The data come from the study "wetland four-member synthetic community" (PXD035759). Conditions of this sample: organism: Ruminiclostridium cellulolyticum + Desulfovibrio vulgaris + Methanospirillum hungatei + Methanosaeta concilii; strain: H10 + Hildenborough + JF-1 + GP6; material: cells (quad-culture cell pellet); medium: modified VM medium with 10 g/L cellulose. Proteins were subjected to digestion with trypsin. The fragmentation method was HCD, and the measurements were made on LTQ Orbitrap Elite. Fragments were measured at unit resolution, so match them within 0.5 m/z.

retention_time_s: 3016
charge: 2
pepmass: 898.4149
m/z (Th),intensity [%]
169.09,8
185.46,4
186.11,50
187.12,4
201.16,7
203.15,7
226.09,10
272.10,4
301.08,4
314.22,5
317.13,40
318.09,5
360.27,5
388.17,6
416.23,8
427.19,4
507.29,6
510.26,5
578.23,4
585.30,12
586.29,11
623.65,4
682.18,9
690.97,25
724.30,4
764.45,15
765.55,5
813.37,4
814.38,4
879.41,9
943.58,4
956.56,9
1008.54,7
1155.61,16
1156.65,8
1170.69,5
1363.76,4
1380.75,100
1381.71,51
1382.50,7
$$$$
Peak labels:
y(11)+	1380.75
y(11)+ M+1	1381.71
b(2)+	186.11
b(3)+	317.13
y(11)++	690.97
y(9)+	1155.61
y(6)+	764.45
y(7)+	879.41
y(9)+ M+1	1156.65
b(2)-NH3+	169.09
b(4)+	416.23
y(8)+	1008.54
a(4)+	388.17
y(4)+	507.29
y(3)+	360.27
y(6)+ M+1	765.55
y(11)-NH3+	1363.76
y(2)-NH3+	272.10
Candidate: GQMVPQFEDWAFANR (near certain, 99%)
Modified residues: none
Matched intensity: 73%
Bonds covered: 9 of 14
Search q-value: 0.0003
Species: Ruminiclostridium cellulolyticum
Observed mass: 1794.815 Da
Order not fixed by the main ion series: G1-Q2, P5-Q6, W10-A11, A13-R15